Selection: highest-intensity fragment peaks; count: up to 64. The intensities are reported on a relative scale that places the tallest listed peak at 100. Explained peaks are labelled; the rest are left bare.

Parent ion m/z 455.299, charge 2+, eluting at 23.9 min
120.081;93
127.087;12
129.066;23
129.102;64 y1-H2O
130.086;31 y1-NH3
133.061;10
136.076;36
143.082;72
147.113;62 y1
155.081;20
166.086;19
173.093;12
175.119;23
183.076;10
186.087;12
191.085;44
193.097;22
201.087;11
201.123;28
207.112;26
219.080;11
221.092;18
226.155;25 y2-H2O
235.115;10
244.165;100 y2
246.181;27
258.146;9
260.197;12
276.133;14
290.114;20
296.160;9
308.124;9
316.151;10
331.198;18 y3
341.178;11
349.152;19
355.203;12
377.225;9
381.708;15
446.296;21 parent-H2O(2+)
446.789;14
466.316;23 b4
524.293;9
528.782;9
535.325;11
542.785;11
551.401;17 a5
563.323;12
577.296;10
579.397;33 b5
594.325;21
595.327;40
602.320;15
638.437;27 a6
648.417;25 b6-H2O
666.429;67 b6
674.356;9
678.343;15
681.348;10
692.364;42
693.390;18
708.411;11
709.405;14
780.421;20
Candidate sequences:
- RIPVLSPK | near certain, 98%
Modifications: none | Calculated monoisotopic mass: 908.5807 Da | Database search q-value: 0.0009 | Organism: Homo sapiens | Residues whose order the peaks leave open: R1-V4

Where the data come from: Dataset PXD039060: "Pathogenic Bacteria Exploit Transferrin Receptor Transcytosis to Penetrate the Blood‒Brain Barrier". Sample from Homo sapiens. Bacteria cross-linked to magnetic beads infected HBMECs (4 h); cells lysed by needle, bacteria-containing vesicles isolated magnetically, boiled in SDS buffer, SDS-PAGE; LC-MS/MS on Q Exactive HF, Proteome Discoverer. Conditions of this sample: strain: HBMEC (human brain microvascular endothelial cells). The peptides result from digestion with trypsin. Spectra from Q Exactive HF, fragmentation method HCD.